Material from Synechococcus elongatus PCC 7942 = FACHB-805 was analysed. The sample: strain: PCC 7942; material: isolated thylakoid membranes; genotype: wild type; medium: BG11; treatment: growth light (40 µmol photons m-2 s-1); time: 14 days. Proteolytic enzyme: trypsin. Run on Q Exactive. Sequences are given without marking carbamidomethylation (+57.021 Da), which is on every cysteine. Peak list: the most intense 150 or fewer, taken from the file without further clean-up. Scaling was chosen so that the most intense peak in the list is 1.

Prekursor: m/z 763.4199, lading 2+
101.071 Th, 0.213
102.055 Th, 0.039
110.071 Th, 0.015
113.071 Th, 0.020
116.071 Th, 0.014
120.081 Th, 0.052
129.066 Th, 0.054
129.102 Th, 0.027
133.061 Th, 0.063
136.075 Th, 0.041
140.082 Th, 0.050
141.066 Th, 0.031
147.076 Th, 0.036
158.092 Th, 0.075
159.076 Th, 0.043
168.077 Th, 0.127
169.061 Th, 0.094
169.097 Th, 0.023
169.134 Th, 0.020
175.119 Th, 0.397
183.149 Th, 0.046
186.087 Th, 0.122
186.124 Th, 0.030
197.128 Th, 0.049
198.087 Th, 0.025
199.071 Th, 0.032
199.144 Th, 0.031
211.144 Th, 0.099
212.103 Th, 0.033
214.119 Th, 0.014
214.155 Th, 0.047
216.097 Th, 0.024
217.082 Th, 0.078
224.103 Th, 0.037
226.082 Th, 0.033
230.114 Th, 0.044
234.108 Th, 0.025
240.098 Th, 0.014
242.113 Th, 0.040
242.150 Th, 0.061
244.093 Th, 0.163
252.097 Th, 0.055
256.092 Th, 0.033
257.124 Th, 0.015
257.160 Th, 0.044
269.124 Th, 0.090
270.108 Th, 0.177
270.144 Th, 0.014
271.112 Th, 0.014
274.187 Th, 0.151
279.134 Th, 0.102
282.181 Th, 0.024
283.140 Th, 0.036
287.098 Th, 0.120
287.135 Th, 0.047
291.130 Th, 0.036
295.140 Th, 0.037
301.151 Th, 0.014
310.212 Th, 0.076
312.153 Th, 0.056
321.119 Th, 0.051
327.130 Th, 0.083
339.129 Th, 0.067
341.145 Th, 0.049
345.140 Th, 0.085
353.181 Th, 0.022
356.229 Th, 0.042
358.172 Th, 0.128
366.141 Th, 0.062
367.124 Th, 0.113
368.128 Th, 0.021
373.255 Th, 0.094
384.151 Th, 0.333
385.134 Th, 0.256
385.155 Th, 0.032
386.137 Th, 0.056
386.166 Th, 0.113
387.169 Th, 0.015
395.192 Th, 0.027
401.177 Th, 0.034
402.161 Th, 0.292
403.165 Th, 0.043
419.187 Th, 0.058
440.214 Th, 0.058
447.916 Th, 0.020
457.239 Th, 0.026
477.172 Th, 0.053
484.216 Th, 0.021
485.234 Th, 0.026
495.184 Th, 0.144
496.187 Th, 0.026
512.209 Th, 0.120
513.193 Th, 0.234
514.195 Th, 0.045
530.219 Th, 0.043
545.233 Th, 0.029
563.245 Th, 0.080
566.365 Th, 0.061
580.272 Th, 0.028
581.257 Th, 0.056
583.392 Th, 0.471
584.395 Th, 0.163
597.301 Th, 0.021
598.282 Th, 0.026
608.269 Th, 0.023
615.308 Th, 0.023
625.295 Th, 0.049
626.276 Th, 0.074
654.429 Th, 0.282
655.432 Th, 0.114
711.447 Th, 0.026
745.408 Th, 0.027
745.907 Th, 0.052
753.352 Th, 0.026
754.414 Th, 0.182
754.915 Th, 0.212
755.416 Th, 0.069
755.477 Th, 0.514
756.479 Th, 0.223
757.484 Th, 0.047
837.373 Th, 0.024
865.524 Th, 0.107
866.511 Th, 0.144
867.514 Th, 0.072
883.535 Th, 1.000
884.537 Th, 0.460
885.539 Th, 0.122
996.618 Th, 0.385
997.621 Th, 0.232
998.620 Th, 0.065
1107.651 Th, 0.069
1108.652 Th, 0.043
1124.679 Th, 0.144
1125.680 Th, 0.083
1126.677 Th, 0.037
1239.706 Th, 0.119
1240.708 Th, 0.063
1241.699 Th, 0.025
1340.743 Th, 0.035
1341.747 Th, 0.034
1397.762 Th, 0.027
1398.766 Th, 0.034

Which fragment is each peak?
y8+ (883.535) | y7+ (755.477) | y5+ (583.392) | y8+ M+1 (884.537) | y1+ (175.119) | y9+ (996.618) | b4-H2O+ (384.151) | b4+ (402.161) | y6+ (654.429) | b4-NH3+ (385.134) | b5-NH3+ (513.193) | y9+ M+1 (997.621) | y7+ M+1 (756.479) | a1+ (101.071) | precursor-H2O++ M+1 (754.915) | precursor-H2O++ (754.414) | b3-NH3+ (270.108) | y5+ M+1 (584.395) | internal-DQ (244.093) | y2+ (274.187) | y8-NH3+ (866.511) | y10+ (1124.679) | b2-H2O+ (168.077) | y8+ M+2 (885.539) | b2+ (186.087) | b5-H2O+ (512.209) | y11+ (1239.706) | y6+ M+1 (655.432) | y8-H2O+ (865.524) | internal-PL (211.144) | b2-NH3+ (169.061) | y3+ (373.255) | b3-H2O+ (269.124) | internal-TDQ (345.140) | y10+ M+1 (1125.680) | internal-TDQ-H2O (327.130) | internal-TD (217.082) | internal-PLV (310.212) | a2+ (158.092) | b6-NH3+ (626.276) | y8-NH3+ M+1 (867.514) | precursor-H2O++ M+2 (755.416) | y10-NH3+ (1107.651) | y9+ M+2 (998.620) | y11+ M+1 (1240.708) | y5-NH3+ (566.365) | internal-QI (242.150) | b4-NH3+ M+1 (386.137) | b6-H2O+ (625.295) | b3+ (287.135) | internal-QI-CO (214.155) | y7+ M+2 (757.484) | internal-PL-CO (183.149) | b5-NH3+ M+1 (514.195) | y2-NH3+ (257.160) | internal-QT (230.114) | y10-NH3+ M+1 (1108.652) | internal-GT (159.076) | b4+ M+1 (403.165) | b5+ (530.219) | y3-NH3+ (356.229) | y10+ M+2 (1126.677) | internal-QTA-H2O (283.140) | y12+ (1340.743) | y12+ M+1 (1341.747) | y13+ M+1 (1398.766) | internal-QT-H2O (212.103) | internal-TD-H2O (199.071) | b4-H2O+ M+1 (385.155) | internal-GT-H2O (141.066) | internal-VV (199.144) | y13+ (1397.762) | internal-DQIQ (485.234) | b7-H2O+ (753.352) | internal-DQ-CO (216.097) | internal-APL (282.181) | internal-AP (169.097) | internal-QTA (301.151) | internal-TAP (270.144) | b3-NH3+ M+1 (271.112)

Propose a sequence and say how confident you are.
- QGTDQIQTAPLVVR | confident, 99%

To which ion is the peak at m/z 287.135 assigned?
m/z 287.135 corresponds to b3+, i.e. the first 3 residues (QGT), charge 1+.